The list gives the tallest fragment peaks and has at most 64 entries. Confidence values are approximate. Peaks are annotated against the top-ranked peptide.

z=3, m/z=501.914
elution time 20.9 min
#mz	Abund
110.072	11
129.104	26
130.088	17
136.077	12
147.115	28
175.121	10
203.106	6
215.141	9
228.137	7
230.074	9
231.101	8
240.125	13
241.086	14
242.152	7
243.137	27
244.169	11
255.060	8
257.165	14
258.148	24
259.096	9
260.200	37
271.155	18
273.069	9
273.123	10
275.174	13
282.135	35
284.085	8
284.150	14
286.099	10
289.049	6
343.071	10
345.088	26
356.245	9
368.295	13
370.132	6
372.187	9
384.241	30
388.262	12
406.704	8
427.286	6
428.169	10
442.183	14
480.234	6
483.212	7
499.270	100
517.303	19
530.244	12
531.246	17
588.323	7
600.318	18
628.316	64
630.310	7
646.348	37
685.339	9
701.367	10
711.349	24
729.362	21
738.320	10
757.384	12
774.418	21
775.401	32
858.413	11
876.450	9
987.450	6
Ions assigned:
129.104	y1-18
130.088	y1-17
147.115	y1
203.106	int ET-28
215.141	int EL-28
228.137	int NL
231.101	int ET
241.086	int EE-18
242.152	int LQ
243.137	int EL
257.165	y2-18
258.148	y2-17
259.096	int EE
271.155	b2
275.174	y2
356.245	a3
384.241	b3
388.262	y3
499.270	b4
517.303	y4
600.318	a5
628.316	b5
646.348	y5
701.367	a6
711.349	b6-18
729.362	b6
757.384	y6-18
775.401	y6
858.413	b7
876.450	y7
987.450	b8
Putative IDs:
1. RNLDETEEELQK [secure, 99%]
PTMs: none; Monoisotopic mass: 1502.7213 Da; Share of listed intensity explained: 62%; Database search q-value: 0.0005; Neutral mass: 1502.720 Da

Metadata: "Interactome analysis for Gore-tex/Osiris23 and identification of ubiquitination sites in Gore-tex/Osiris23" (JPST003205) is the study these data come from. Material from Drosophila melanogaster was analysed. Experimental condition: strain: Schneider 2 (S2) cells; material: cultured cells; medium: Sf-900II serum-free medium. Digestion: trypsin.